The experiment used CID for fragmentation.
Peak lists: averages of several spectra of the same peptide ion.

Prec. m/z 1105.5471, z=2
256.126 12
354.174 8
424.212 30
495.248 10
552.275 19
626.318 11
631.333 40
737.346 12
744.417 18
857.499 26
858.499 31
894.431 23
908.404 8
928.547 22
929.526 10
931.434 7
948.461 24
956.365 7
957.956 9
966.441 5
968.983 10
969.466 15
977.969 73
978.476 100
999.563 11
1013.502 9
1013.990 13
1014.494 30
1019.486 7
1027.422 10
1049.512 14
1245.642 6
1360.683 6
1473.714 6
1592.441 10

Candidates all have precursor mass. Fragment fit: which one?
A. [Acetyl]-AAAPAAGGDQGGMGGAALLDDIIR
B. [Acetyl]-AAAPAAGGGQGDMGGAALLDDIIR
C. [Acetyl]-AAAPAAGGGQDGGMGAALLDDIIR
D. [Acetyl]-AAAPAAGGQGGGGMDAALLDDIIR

D - [Acetyl]-AAAPAAGGQGGGGMDAALLDDIIR.

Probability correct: 99%
Fragment assignments: {"b3": 256.126, "int. PAAGG": 354.174, "b5": 424.212, "b6": 495.248, "b7": 552.275, "y5": 631.333, "b9": 737.346, "y6": 744.417, "y7": 857.499, "b12": 908.404, "y8": 928.547, "y21-H2O 2+": 968.983, "y21-NH3 2+": 969.466, "y21 2+": 977.969, "y21 2+ isotope": 978.476, "y9": 999.563, "y22 2+": 1013.502, "y22 2+ isotope": 1013.990, "y22 2+ 2nd isotope": 1014.494, "y11": 1245.642, "y15": 1473.714}